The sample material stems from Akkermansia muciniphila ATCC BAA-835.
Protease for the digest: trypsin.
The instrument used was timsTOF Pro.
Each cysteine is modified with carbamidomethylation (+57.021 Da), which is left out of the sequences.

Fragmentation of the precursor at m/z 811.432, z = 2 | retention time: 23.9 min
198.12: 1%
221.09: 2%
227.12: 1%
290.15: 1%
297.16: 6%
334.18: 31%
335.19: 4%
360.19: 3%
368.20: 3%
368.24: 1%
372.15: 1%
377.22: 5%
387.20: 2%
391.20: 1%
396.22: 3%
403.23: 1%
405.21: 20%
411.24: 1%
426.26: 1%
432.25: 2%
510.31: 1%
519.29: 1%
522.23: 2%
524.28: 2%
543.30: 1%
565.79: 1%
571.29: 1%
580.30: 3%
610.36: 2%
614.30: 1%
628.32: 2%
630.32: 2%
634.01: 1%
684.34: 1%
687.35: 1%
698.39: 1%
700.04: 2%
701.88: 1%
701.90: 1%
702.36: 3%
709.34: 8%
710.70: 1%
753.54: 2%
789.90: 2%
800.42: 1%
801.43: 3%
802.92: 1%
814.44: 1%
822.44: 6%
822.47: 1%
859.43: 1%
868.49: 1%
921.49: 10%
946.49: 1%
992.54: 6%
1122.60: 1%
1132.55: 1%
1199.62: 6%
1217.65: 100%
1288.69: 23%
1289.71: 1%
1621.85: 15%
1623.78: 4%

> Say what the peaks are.
y4: 580.30
y5 +E: 709.34
y6 +I: 822.44
y7 +V: 921.49
y8 +A: 992.54
y10 +PQ: 1217.65
y11 +A: 1288.69
b2 +GY: 221.09
b3 +I: 334.18
b4 +A: 405.21
b6 +PQ: 630.32
b8 +AV: 800.42
y10-H2O: 1199.62
b4-H2O: 387.20
b7-NH3: 684.34
a4: 377.22
parent-NH3^2+: 802.92
parent: 1621.85
internal APQ: 297.16
internal PQAV: 396.22

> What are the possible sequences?
1. GYIAPQAVIEELYR [99%]

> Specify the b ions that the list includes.
b2, b3, b4, b6 and b8.

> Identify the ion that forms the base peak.
The signal at m/z 1217.65 corresponds to y10, namely the last 10 residues (PQAVIEELYR), charge 1+.

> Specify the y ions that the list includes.
y4, y5, y6, y7, y8, y10 and y11.